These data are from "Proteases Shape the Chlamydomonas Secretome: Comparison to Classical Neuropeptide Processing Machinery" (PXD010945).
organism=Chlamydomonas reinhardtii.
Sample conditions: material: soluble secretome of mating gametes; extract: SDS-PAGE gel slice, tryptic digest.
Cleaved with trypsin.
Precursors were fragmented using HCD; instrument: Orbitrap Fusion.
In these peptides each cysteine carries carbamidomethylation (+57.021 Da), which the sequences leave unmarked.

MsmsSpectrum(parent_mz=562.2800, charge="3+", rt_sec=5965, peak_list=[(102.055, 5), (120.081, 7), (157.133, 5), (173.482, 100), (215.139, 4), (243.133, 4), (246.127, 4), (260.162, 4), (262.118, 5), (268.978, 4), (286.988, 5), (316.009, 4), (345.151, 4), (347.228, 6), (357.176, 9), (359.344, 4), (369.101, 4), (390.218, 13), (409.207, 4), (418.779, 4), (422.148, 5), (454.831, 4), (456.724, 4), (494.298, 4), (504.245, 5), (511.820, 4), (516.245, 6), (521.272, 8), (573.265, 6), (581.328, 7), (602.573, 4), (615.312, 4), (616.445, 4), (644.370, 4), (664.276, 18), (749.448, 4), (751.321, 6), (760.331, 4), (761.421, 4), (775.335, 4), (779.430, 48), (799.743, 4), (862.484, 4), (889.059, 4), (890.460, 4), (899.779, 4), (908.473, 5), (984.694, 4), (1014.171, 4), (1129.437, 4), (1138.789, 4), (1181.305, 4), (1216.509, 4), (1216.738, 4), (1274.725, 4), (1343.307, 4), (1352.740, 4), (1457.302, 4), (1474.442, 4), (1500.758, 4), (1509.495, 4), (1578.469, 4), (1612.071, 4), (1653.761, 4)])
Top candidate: LENFCIEPTSFTVK, probability 99%
Mass error: +0.2 ppm
Share of listed intensity explained: 35%
Identified fragments: y(3)+ +TVK = 347.228; y(4)+ +F = 494.298; y(5)+ +S = 581.328; y(7)+ +PT = 779.430; y(7)++ = 390.218; y(8)+ +E = 908.473; b(2)+ +LE = 243.133; b(3)+ +N = 357.176; b(4)+ +F = 504.245; b(5)+ +C = 664.276; y(7)-H2O+ = 761.421; y(8)-H2O+ = 890.460; b(6)-NH3+ = 760.331; a(2)+ = 215.139; internal NFC = 422.148; immonium E = 102.055; immonium F = 120.081